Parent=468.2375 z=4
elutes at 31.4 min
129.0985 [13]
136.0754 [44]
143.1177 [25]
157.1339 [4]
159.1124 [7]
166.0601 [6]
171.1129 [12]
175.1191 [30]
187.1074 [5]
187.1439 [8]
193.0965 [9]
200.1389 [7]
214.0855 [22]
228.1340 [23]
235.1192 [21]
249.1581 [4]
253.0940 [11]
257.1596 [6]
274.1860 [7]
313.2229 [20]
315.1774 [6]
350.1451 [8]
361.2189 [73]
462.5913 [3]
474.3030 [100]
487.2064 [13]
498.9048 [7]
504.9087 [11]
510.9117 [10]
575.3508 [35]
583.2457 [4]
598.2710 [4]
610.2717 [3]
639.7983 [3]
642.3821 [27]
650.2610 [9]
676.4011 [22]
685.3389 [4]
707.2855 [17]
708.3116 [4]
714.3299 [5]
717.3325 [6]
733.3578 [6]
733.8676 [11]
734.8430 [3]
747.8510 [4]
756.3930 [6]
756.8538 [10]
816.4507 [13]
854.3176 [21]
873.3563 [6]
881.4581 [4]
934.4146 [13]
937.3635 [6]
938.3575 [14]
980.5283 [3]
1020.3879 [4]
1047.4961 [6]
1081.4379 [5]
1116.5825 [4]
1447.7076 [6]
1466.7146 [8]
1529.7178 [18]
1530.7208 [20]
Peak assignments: y1 175.1191, y2 274.1860, y3 361.2189, y4 474.3030, y5 575.3508, y6 676.4011, y13 1529.7178, b2 171.1129, b3 228.1340, b10 1047.4961, y2-NH3 257.1596, y10-CH4SO 1116.5825, y11-NH3++ 639.7983, y13-NH3++ 756.8538, a2 143.1177, a3 200.1389, int SV-CO 159.1124, int SV 187.1074, int PH 235.1192, int HD 253.0940, int PHD 350.1451, int PHDH 487.2064, int PHDHYG 707.2855, immonium Y 136.0754, y13 M+1 1530.7208
Likeliest peptide: LGGIPHDHYGM(+15.99)TTLSVR
Chance of being right: 0.99
Could also be: nothing close
Molecular formula: C81H128N24O25S
Calculated mass: 1868.9203 Da
Precursor mass error: +0.3 ppm
Share of listed intensity explained: 62%
Protein's organism: Sordaria macrospora
Observed mass: 1868.921 Da
Residues the ladder does not order: L1-G2, P5-G10

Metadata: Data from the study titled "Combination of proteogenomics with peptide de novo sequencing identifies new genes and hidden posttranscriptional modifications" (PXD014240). The sample was prepared from Sordaria macrospora. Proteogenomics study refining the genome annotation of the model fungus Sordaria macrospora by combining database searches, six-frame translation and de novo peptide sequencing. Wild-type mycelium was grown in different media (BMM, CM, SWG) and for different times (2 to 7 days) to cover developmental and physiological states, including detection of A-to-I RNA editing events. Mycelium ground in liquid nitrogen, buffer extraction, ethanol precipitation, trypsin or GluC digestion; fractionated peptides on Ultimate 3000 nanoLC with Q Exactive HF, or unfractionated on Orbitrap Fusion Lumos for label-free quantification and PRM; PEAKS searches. The proteins had been digested by trypsin.